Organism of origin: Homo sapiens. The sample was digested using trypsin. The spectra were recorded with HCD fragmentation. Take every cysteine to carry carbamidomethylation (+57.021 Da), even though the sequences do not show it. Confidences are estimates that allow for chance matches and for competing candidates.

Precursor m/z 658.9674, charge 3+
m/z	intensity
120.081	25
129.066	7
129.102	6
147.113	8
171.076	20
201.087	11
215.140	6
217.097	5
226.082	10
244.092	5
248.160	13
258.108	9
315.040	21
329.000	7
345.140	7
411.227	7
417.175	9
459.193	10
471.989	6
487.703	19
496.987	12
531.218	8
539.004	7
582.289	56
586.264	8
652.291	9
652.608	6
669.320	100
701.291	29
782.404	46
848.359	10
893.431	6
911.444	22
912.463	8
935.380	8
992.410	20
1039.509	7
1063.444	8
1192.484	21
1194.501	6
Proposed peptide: (ac)-ENPGFDFSGAEISGNYTK
Match probability: 90%
Modifications: acetylation on the N-terminus | Chemical formula: C87H123N21O32 | Monoisotopic mass: 1973.8643 Da | Share of listed intensity explained: 57% | Bond coverage: 8 of 17 | Species: Homo sapiens | Measured neutral mass: 1973.880 Da
Ions assigned: {"y6": 669.320, "y5": 582.289, "y7": 782.404, "Imm-F": 120.081, "y8": 911.444, "y2": 248.160, "internal-AE": 201.087, "a2": 258.108, "y6-NH3": 652.291, "internal-PGFD": 417.175, "y1": 147.113, "y3": 411.227, "internal-SGAE": 345.140, "y10": 1039.509, "internal-GA": 129.066, "y8-H2O": 893.431, "y1-H2O": 129.102}